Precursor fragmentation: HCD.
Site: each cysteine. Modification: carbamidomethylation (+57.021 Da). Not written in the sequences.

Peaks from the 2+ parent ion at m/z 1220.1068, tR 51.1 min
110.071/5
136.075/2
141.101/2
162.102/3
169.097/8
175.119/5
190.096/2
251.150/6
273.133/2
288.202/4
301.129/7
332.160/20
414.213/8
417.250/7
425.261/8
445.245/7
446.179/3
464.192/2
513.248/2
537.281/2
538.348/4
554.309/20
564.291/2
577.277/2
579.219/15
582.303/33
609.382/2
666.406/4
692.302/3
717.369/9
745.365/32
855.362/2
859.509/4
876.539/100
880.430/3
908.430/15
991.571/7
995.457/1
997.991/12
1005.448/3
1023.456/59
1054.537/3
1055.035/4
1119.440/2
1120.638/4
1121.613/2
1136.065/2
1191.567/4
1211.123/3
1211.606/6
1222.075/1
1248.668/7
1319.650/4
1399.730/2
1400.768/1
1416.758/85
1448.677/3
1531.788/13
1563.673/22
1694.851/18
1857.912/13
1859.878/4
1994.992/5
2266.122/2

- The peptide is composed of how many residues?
  Its length is 22 residues.

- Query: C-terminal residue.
  That is arginine (R).

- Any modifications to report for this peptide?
  No modification to report.

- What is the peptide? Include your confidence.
  PAYLHYYDPAGAEDPLGAIHLR
Assignment confidence: high, 99%
Close rivals: none found

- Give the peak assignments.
  110.071 (imm H), 136.075 (imm Y), 141.101 (a2), 169.097 (b2), 175.119 (y1), 251.150 (int. LH), 273.133 (int. HY-CO), 288.202 (y2), 301.129 (int. HY), 332.160 (b3), 414.213 (int. YLH), 417.250 (a4), 425.261 (y3), 445.245 (b4), 464.192 (int. HYY), 538.348 (y4), 554.309 (a5), 564.291 (b5-H2O), 577.277 (int. YLHY), 579.219 (int. HYYD), 582.303 (b5), 609.382 (y5), 666.406 (y6), 717.369 (a6), 745.365 (b6), 859.509 (y8-NH3), 876.539 (y8), 880.430 (a7), 908.430 (b7), 991.571 (y9), 995.457 (a8), 997.991 (y18(2+)), 1005.448 (b8-H2O), 1023.456 (b8), 1054.537 (y19(2+)), 1055.035 (y19(2+) iso1), 1136.065 (y20(2+)), 1248.668 (y12), 1399.730 (y14-NH3), 1416.758 (y14), 1531.788 (y15), 1563.673 (b14), 1694.851 (y16), 1857.912 (y17)

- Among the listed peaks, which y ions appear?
  y1, y2, y3, y4, y5, y6, y8, y9, y12, y14, y15, y16, y17, y18, y19 and y20.

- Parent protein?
  Pleckstrin (PLEK, P08567), residues 272 to 293.